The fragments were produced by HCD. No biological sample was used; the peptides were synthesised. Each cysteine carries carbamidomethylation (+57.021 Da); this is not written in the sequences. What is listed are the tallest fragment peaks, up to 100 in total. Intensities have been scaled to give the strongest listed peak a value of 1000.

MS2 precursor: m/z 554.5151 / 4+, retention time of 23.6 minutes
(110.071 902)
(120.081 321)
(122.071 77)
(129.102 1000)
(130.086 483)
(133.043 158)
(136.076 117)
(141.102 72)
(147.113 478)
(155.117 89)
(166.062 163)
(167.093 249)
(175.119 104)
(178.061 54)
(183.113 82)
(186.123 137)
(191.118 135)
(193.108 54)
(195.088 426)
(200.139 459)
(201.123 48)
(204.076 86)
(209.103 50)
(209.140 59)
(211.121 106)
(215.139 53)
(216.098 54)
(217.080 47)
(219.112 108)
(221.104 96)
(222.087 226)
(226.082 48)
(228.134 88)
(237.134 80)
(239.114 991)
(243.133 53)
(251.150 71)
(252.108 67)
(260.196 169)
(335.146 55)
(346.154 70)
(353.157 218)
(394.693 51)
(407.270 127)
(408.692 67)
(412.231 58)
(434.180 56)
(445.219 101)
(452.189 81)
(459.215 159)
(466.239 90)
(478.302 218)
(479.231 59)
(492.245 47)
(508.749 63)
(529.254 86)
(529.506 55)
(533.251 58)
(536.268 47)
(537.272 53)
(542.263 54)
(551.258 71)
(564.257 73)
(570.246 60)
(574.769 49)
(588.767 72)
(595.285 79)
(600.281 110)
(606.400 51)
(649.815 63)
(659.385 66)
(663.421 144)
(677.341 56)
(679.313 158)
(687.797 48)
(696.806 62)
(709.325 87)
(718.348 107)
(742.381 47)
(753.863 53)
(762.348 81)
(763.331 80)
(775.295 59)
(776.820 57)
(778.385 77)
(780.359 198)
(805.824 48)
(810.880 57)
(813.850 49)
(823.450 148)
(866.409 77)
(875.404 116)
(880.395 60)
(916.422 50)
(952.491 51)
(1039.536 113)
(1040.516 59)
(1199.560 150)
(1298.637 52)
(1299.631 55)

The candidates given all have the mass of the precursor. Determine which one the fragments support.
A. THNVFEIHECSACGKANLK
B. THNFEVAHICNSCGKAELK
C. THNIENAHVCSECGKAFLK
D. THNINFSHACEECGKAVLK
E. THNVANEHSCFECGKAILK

C = THNIENAHVCSECGKAFLK. b and y ions matched: 4 for A, 4 for B, 30 for C, 6 for D and 4 for E.

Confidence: 0.99
Ion assignments: {"y1": 147.113, "y2": 260.196, "y3": 407.270, "y4": 478.302, "y5": 606.400, "y6": 663.421, "y7": 823.450, "y7++": 412.231, "y8": 952.491, "y9": 1039.536, "y10": 1199.560, "y10++": 600.281, "y11": 1298.637, "y11++": 649.815, "y12++": 718.348, "y12+++": 479.231, "y13++": 753.863, "y14++": 810.880, "y15++": 875.404, "y18++++": 529.254, "b2": 239.114, "b3": 353.157, "b4": 466.239, "b5": 595.285, "b6": 709.325, "b7": 780.359, "b8++": 459.215, "b9++": 508.749, "b10++": 588.767, "b12++": 696.806, "b13++": 776.820, "y1-H2O": 129.102, "y1-NH3": 130.086, "y15-H2O++": 866.409, "b2-H2O": 221.104, "b3-H2O": 335.146, "b7-H2O": 762.348, "b7-NH3": 763.331, "b12-H2O++": 687.797, "a2": 211.121, "int(GK)": 186.123, "int(AF-CO)": 191.118, "int(KA)": 200.139, "int(AH)": 209.103, "int(HV-CO)": 209.140, "int(IE-CO)": 215.139, "int(SE)": 217.080, "int(AF)": 219.112, "int(NI)": 228.134, "int(HV)": 237.134, "int(IE)": 243.133, "int(HN)": 252.108, "int(CGK)": 346.154, "int(ENAH)": 452.189, "Imm-H": 110.071, "Imm-F": 120.081, "Imm-C(cam)": 133.043, "y18++++ isotope": 529.506, "y11 isotope": 1299.631}